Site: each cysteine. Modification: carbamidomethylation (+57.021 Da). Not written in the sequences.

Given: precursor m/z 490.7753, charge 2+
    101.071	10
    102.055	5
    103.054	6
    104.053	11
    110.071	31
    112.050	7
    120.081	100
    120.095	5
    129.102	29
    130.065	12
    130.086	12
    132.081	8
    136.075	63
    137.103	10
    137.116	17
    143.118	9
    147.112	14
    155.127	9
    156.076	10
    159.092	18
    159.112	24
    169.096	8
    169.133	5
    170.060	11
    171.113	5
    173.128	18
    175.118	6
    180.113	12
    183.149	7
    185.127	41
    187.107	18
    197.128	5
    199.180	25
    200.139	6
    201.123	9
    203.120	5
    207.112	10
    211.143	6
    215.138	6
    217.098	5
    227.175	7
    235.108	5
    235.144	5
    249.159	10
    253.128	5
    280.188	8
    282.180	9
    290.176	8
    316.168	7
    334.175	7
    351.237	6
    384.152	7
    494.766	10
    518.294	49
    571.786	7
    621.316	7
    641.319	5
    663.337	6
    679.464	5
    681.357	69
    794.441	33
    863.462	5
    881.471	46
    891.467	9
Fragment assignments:
mz,ion
185.127,y1+
518.294,y4+
681.357,y5+
794.441,y6+
881.471,y7+
187.107,b2+
863.462,y7-H2O+
169.096,b2-H2O+
282.180,b3-H2O+
159.112,a2+
334.175,internal LYG
384.152,internal YGY
136.075,imm Y
Rank 1: VSLYGYLR[Label:13C(6)15N(4)]
Posterior probability: 99%
Modifications: a heavy SILAC label on R8
Formula: C40[13C]6H71N7[15N]4O12
Precursor error: -0.6 ppm
Intensity explained: 40%
Cleavages seen: 5 of 7
Protein match: Ribosome biogenesis protein BMS1 homolog (BMS1, Q14692)
Taxon: Homo sapiens
Precursor neutral mass: 979.536 Da

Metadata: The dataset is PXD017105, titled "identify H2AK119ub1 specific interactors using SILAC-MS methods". Sample organism: Homo sapiens. Digestion of the proteins employed trypsin. Fragmentation by HCD; spectra measured on Q Exactive.